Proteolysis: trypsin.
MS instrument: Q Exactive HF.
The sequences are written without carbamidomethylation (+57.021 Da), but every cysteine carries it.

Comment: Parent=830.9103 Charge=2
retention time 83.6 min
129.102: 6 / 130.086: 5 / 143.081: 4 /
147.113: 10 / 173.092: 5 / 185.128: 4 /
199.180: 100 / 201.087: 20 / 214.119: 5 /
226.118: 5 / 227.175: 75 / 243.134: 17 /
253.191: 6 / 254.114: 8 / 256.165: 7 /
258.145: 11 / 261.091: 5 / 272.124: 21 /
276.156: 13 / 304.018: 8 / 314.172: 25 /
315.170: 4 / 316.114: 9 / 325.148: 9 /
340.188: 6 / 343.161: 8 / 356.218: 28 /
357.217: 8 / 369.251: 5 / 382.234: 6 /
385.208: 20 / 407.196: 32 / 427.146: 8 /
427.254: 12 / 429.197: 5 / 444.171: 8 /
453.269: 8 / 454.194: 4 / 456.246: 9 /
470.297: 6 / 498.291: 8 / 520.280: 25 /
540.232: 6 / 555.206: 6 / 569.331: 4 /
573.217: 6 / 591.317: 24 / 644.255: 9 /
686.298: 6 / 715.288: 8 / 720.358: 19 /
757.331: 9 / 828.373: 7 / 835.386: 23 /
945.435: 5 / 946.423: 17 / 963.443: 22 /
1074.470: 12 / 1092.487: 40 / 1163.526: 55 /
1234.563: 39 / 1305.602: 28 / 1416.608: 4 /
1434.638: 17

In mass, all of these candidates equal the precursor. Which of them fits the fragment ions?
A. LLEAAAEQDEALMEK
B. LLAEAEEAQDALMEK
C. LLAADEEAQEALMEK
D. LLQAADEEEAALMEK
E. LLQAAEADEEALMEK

A, which is LLEAAAEQDEALMEK. A count of matched b and y ions gives 18 for A, 11 for B, 9 for C, 7 for D and 8 for E.

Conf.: 99%
Fragment annotation:
* 147.113 = y1
* 276.156 = y2
* 407.196 = y3
* 520.280 = y4
* 591.317 = y5
* 720.358 = y6
* 835.386 = y7
* 963.443 = y8
* 1092.487 = y9
* 1163.526 = y10
* 1234.563 = y11
* 1305.602 = y12
* 1434.638 = y13
* 227.175 = b2
* 356.218 = b3
* 427.254 = b4
* 498.291 = b5
* 569.331 = b6
* 129.102 = y1-H2O
* 130.086 = y1-NH3
* 258.145 = y2-H2O
* 945.435 = y8-H2O
* 946.423 = y8-NH3
* 1074.470 = y9-H2O
* 199.180 = a2
* 470.297 = a5
* 143.081 = int. AA
* 173.092 = int. EA-CO
* 185.128 = int. AL
* 201.087 = int. EA
* 214.119 = int. AAA
* 243.134 = int. LE
* 254.114 = int. EAA-H2O
* 261.091 = int. ME
* 272.124 = int. EAA
* 314.172 = int. LEA
* 316.114 = int. DEA
* 343.161 = int. EAAA
* 385.208 = int. LEAA
* 429.197 = int. DEAL
* 444.171 = int. AEQD